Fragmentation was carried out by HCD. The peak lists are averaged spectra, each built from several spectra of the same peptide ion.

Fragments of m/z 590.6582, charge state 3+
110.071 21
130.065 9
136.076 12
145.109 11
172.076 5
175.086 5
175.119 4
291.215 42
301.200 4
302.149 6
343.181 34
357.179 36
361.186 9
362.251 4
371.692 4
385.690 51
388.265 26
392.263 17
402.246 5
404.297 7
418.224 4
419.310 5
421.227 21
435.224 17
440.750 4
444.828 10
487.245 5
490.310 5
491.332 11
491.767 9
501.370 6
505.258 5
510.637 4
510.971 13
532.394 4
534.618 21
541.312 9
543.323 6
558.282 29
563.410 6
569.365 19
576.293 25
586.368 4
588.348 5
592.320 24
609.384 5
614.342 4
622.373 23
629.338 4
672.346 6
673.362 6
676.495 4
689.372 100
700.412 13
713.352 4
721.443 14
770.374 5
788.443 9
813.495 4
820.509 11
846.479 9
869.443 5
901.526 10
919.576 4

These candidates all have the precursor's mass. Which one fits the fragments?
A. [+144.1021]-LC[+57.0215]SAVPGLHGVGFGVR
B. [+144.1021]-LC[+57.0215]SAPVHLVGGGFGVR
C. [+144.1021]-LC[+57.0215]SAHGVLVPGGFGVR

[+144.1021]-LC[+57.0215]SAHGVLVPGGFGVR (C). Count the b and y ions that match: 4 for A, 6 for B and 15 for C.

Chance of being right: 0.99
Annotation: [(175.119, "y1 +R"), (592.320, "y6"), (689.372, "y7 +P"), (788.443, "y8 +V"), (901.526, "y9 +L"), (418.224, "b2 +[+144.1021]-LC[+57.0215]"), (505.258, "b3 +S"), (576.293, "b4 +A"), (713.352, "b5 +H"), (357.179, "b5++"), (770.374, "b6 +G"), (385.690, "b6++"), (869.443, "b7 +V"), (435.224, "b7++"), (491.767, "b8++ +L"), (672.346, "y7-NH3"), (487.245, "b3-H2O"), (558.282, "b4-H2O"), (361.186, "internal GFGV"), (110.071, "immonium H"), (145.109, "cleaved tag")]